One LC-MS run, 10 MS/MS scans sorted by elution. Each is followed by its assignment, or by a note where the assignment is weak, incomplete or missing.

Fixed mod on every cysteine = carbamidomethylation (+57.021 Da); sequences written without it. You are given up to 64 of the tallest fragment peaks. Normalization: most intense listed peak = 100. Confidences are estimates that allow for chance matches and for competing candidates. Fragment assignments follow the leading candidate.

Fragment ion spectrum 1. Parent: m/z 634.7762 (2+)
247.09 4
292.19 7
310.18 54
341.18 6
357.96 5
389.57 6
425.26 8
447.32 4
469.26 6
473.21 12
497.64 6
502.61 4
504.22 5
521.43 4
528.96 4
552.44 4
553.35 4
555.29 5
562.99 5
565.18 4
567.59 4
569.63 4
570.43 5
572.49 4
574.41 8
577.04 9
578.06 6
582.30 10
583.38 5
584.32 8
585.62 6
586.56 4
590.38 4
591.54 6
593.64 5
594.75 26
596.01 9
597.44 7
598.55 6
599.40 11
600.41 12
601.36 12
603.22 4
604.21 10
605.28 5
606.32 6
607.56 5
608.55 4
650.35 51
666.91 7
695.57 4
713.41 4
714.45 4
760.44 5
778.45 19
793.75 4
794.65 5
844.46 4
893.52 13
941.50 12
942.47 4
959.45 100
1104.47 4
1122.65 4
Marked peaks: 959.45 b8, 310.18 y2, 650.35 y5, 778.45 y6, 893.52 y7, 941.50 b8-H2O, 473.21 b4-H2O, 425.26 y3, 292.19 y2-H2O, 760.44 y6-H2O, 555.29 y9^2+, 1104.47 b9-H2O, 553.35 y4, 844.46 b7, 247.09 b2
Proposed peptide: [Formyl]-MSEDKPQDYK - 85%; else none of these - 15%
Elemental formula: C53H81N13O21S
Share of listed intensity explained: 50%
Bonds covered: 8 of 9
Organism: Rattus norvegicus

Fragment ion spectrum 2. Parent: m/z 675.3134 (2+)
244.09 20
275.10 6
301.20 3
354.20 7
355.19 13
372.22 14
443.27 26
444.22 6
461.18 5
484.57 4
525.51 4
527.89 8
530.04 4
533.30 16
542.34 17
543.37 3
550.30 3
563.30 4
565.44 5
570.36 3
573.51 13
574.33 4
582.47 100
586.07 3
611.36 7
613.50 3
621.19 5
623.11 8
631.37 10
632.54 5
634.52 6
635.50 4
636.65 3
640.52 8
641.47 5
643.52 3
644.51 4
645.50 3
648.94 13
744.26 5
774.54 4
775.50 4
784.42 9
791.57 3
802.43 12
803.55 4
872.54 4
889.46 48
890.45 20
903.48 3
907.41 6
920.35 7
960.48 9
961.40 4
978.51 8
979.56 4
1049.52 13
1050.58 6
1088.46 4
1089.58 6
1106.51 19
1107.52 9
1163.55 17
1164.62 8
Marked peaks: 582.47 y10^2+, 889.46 y8, 443.27 y4, 244.09 y2, 890.45 y8 iso1, 1106.51 b10, 542.34 y5, 1163.55 y10, 372.22 y3, 355.19 y3-NH3, 1049.52 y9, 573.51 y10-H2O^2+, 802.43 y7, 1107.52 b10 iso1, 784.42 y7-H2O, 960.48 b9-H2O, 1164.62 y10 iso1, 978.51 b9, 354.20 y3-H2O, 907.41 b8, 1050.58 y9 iso1, 461.18 b4, 803.55 y7 iso1, 979.56 b9 iso1, 1088.46 b10-H2O, 543.37 y5 iso1, 301.20 b3
Proposed peptide: SVNCST[Formyl]MVAQPK - 85%; else none of these - 15%
Elemental formula: C54H92N16O20S2
Share of listed intensity explained: 68%
Bonds covered: 8 of 11
Organism: Rattus norvegicus

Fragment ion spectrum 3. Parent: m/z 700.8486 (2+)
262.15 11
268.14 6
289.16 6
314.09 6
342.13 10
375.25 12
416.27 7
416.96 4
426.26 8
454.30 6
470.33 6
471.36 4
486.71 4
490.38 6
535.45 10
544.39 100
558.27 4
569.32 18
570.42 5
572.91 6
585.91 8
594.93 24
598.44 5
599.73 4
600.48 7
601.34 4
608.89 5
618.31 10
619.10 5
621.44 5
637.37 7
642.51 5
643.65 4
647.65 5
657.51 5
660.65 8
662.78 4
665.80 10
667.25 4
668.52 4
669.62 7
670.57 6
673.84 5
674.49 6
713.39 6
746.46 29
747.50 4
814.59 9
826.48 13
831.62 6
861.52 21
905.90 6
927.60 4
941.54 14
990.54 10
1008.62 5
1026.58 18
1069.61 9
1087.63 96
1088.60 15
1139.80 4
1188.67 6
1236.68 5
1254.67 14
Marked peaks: 544.39 y9^2+, 1087.63 y9, 746.46 y6, 594.93 y10^2+, 861.52 y7, 1026.58 b9, 1088.60 y9 iso1, 1254.67 b11, 375.25 y3, 262.15 y2, 990.54 y8, 535.45 y9-H2O^2+, 618.31 y5, 1069.61 y9-H2O, 585.91 y10-H2O^2+, 637.37 b6-H2O, 314.09 b3, 490.38 y4, 1188.67 y10, 1008.62 b9-H2O, 1236.68 b11-H2O, 747.50 y6 iso1
Proposed peptide: [Formyl]-LATPEDKQDIDK - 85%; else none of these - 15%
Elemental formula: C59H97N15O24
Share of listed intensity explained: 62%
Bonds covered: 10 of 11

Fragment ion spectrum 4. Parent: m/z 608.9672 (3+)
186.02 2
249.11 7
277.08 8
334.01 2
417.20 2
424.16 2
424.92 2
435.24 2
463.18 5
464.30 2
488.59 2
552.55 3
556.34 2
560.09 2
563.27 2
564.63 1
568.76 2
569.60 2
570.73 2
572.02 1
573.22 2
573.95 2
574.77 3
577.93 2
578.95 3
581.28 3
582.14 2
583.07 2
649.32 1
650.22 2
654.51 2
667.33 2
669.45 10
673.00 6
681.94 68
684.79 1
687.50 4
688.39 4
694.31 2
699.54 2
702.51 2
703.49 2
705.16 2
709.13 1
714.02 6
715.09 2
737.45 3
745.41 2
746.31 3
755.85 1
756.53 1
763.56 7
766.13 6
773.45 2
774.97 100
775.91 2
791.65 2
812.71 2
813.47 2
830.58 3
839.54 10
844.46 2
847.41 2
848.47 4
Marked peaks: 774.97 y14^2+, 681.94 y12^2+, 669.45 y6, 839.54 y15^2+, 277.08 b2, 249.11 a2, 463.18 b4, 578.95 b10^2+, 746.31 y13^2+, 568.76 y10^2+, 464.30 b4 iso1
Proposed peptide: FEGEPT[Formyl]THTQPGVQLR - 50%; else FEGEPTT[Formyl]HTQPGVQLR - 25%; else FEGEPTTHT[Formyl]QPGVQLR - 15%

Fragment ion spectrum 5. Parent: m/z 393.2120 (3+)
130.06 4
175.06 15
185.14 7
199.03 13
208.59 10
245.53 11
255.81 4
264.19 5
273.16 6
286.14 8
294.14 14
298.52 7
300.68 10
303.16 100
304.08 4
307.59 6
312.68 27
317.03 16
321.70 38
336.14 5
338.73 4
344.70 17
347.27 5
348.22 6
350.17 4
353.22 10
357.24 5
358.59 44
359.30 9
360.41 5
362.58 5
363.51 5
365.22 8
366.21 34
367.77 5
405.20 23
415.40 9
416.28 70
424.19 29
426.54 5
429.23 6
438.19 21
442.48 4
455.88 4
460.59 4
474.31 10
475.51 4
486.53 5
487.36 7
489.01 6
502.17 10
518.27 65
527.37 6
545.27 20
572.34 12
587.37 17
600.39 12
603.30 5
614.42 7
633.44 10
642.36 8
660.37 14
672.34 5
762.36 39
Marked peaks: 303.16 y2, 416.28 y3, 518.27 b4, 762.36 b6, 321.70 y5-H2O^2+, 405.20 b3, 438.19 b7^2+, 545.27 y4, 317.03 b5^2+, 175.06 y1, 660.37 y5, 208.59 y3^2+, 633.44 b5, 502.17 b8^2+, 642.36 y5-H2O, 286.14 y2-NH3, 273.16 y4^2+
Proposed peptide: KEFLS[Formyl]ELQR - 90%
Elemental formula: C52H84N14O17
Share of listed intensity explained: 52%
Bonds covered: 6 of 8
Organism: Rattus norvegicus

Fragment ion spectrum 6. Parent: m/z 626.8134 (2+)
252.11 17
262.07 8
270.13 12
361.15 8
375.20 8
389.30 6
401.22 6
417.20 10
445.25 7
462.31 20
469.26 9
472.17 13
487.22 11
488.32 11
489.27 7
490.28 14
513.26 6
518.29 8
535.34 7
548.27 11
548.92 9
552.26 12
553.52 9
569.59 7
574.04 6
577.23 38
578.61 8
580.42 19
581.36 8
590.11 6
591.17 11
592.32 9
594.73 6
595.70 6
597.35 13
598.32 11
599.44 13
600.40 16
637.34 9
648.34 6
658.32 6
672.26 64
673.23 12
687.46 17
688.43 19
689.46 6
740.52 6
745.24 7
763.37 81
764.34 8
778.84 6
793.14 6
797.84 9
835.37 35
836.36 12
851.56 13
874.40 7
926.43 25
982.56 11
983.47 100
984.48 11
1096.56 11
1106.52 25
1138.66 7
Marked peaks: 983.47 y8, 763.37 y6, 577.23 y5, 926.43 y7, 1106.52 b9, 462.31 a4, 252.11 b2-H2O, 490.28 y4 or b4, 472.17 b4-H2O or y4-H2O, 270.13 b2, 1096.56 y9, 984.48 y8 iso1, 548.92 y9^2+, 764.34 y6 iso1, 262.07 y2, 361.15 y3, 874.40 b7-H2O, 658.32 b5-H2O, 648.34 a5
Proposed peptide: [Formyl]-KIGYWSEVDK - 80%; else K[Formyl]IGYWSEVDK - 10%
Organism: Rattus norvegicus

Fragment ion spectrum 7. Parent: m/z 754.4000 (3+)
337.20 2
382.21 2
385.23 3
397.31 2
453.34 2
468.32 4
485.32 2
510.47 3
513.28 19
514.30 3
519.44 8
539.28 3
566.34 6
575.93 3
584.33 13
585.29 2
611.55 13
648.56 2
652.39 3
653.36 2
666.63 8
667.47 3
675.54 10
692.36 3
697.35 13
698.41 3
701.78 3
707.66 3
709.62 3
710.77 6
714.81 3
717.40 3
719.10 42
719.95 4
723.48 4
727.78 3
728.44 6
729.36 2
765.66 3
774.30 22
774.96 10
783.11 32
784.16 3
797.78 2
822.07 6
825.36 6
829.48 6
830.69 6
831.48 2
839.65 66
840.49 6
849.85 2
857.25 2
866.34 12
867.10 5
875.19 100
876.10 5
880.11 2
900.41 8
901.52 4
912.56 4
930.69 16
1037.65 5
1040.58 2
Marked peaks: 875.19 y16^2+ or b17^2+, 839.65 y15^2+, 719.10 y13^2+, 783.11 y14^2+, 513.28 y4 or b5, 930.69 y17^2+, 697.35 b7, 584.33 b6, 611.55 y11^2+, 675.54 y12^2+, 519.44 y9^2+, 900.41 y8, 829.48 y7, 728.44 y6, 825.36 b8, 1037.65 y9, 901.52 y8 iso1, 912.56 b9, 575.93 y10^2+, 698.41 b7 iso1, 729.36 y6 iso1, 1040.58 b10, 585.29 b6 iso1
Proposed peptide: KAAME[Dehydrated]ALQSQALHATSQQPLR - 70%; else KAAMEALQS[Dehydrated]QALHATSQQPLR - 10%; else none of these - 20%

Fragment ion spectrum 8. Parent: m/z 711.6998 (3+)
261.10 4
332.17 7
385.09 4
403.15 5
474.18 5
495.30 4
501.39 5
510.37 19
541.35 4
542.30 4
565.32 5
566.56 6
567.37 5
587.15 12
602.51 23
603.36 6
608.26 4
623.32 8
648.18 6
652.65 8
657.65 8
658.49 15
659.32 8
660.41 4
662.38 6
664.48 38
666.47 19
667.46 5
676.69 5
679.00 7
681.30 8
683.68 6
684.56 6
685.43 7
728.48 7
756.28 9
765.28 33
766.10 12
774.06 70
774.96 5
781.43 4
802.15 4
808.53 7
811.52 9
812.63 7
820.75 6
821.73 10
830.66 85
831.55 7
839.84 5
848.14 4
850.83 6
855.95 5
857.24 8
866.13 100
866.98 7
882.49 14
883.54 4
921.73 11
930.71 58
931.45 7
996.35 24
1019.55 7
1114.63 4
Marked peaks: no ion series assigned
Proposed peptide: unidentified

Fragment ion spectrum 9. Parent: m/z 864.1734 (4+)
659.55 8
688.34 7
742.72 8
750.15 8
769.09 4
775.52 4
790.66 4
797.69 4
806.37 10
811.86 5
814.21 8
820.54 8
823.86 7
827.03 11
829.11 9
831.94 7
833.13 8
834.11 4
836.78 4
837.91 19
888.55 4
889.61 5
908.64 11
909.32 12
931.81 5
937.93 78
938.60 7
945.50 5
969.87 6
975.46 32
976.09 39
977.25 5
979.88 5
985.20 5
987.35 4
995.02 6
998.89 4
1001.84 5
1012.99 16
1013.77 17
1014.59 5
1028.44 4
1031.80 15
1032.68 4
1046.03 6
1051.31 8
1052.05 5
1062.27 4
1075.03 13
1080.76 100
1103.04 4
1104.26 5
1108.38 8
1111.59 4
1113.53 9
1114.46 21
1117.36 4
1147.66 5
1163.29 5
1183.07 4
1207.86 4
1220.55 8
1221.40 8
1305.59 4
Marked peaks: 1080.76 y28^3+, 937.93 b17^2+ or y24^3+, 975.46 y25^3+, 1114.46 y29^3+, 1031.80 y17^2+, 1113.53 y18^2+, 1220.55 y20^2+, 1111.59 b11-H2O
Proposed peptide: ITSDLLSNGIDVYPQKEFDEDAEDRLVN[Deamidated]EK - 40%; else ITSDLLSNGIDVYPQKEFDEDAEDRLVNEK selected as M+1 - 30%; else ITSDLLSNGIDVYPQ[Deamidated]KEFDEDAEDRLVNEK - 10%; else none of these - 20%

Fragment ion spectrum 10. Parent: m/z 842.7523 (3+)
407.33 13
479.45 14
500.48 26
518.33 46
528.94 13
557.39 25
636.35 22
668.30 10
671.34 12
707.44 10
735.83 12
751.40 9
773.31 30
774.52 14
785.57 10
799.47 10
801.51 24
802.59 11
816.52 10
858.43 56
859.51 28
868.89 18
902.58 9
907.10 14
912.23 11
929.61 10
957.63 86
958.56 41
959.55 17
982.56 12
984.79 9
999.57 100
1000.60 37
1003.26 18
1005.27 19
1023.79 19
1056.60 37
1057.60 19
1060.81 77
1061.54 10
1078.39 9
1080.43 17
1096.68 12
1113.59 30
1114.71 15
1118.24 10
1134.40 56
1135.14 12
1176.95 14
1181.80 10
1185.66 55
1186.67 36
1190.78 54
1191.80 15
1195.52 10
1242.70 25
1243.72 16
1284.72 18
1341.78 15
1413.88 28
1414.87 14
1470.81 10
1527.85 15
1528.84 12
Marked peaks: 999.57 y8, 957.63 b8, 1060.81 b18^2+, 1134.40 b19^2+, 858.43 b7, 1185.66 b10, 1190.78 b20^2+, 518.33 b4, 958.56 b8 iso1, 1000.60 y8 iso1, 1056.60 b9, 1186.67 b10 iso1, 1113.59 y9, 773.31 y6, 1413.88 b12, 859.51 b7 iso1, 500.48 y8^2+, 1242.70 y10, 557.39 y9^2+ or y14^3+, 801.51 b6, 636.35 y5, 1057.60 b9 iso1, 1005.27 y17^2+, 1284.72 b11, 1003.26 b17^2+, 1243.72 y10 iso1, 1114.71 y9 iso1, 1341.78 y11, 1527.85 b13, 479.45 b8^2+, 1414.87 b12 iso1, 407.33 y3, 528.94 b9^2+, 671.34 y11^2+, 1528.84 b13 iso1, 735.83 y12^2+, 982.56 y8-NH3, 802.59 b6 iso1, 1470.81 y12, 785.57 y13^2+, 707.44 b12^2+ or b18^3+, 1181.80 b20-H2O^2+, 902.58 y7
Proposed peptide: [Formyl]-GRLYPWGVVEVENPEHNDFLK - 75%; else none of these - 25%

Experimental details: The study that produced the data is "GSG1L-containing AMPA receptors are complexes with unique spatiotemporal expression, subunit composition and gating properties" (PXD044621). The sample originates from Rattus norvegicus. Digest: trypsin. The instrument used was LTQ Orbitrap Elite. Low-resolution MS/MS; allow 0.5 m/z on fragment masses.